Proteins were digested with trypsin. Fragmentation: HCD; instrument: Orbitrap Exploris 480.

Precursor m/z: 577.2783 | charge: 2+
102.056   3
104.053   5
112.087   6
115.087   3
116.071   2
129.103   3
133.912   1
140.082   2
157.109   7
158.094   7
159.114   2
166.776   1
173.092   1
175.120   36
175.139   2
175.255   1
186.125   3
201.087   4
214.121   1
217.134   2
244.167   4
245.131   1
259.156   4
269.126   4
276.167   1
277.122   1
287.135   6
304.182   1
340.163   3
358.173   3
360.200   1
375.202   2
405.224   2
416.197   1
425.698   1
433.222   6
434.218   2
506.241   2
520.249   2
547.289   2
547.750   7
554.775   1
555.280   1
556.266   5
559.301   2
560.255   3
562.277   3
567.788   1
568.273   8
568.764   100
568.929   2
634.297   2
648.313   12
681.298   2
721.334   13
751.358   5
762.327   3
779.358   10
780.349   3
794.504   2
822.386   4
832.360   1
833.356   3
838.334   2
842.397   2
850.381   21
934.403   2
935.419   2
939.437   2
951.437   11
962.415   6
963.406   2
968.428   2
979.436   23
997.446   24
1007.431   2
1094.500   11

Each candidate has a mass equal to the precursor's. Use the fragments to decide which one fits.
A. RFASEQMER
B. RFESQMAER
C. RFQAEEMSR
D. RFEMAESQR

Choose B, RFESQMAER. b and y ions matched to peaks: 6 for A, 14 for B, 5 for C and 7 for D.

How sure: very high
Peaks accounted for:
102.056 E immonium
104.053 M immonium
112.087 R-NH3 immonium
157.109 y1-H2O
158.094 y1-NH3
173.092 int(AE-CO)
175.120 y1
201.087 int(AE)
277.122 int(FE)
287.135 y2-NH3
304.182 b2
358.173 y3-NH3
375.202 y3
405.224 a3
416.197 b3-NH3
425.698 b7^2
433.222 b3
506.241 y4
520.249 b4
568.273 prec-H2O^2
568.764 prec-NH3^2
634.297 y5
648.313 b5
721.334 y6
751.358 a6
762.327 b6-NH3
779.358 b6
832.360 y7-H2O
833.356 b7-NH3
850.381 b7
951.437 a8
962.415 b8-NH3
979.436 b8
997.446 y8